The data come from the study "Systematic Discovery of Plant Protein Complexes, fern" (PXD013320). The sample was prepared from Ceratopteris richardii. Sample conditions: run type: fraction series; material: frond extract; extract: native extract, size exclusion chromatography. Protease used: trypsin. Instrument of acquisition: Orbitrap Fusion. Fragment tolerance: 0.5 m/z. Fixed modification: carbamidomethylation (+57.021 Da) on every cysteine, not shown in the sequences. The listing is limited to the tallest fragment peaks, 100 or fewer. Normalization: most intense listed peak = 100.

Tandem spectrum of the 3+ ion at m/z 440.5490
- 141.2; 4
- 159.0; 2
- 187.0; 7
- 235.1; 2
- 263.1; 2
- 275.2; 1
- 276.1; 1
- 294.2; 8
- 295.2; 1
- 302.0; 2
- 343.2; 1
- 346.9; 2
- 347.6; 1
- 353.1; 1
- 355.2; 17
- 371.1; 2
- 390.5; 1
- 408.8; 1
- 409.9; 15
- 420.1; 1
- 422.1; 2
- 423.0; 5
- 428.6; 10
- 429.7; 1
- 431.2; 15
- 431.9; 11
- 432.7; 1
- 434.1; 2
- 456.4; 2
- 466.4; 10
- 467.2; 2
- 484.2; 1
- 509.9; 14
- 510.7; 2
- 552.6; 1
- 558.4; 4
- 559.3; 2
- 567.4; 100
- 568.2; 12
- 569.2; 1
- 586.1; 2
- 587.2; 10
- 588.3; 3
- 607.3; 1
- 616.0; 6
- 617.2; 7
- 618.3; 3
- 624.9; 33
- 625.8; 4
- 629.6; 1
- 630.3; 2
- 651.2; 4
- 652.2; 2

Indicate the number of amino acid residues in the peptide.
Length: 12 residues.

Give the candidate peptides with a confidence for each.
  ADDSIGEEVEKK (0.99)

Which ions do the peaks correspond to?
m/z 187.0: b2
m/z 302.0: b3
m/z 409.9: y7^2+
m/z 466.4: y8^2+
m/z 509.9: y9^2+
m/z 567.4: y10^2+
m/z 587.2: b11^2+
m/z 624.9: y11^2+

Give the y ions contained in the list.
y7, y8, y9, y10 and y11.

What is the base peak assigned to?
The peak at m/z 567.4 belongs to y10^2+, i.e. the last 10 residues (DSIGEEVEKK), charge 2+.

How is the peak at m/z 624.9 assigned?
For m/z 624.9, the assignment is y11^2+: the last 11 residues (DDSIGEEVEKK), charge 2+.

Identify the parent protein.
Phosphoglycerate kinase (KP509_10G078900, A0A8T2TYZ2), residues 189 to 200.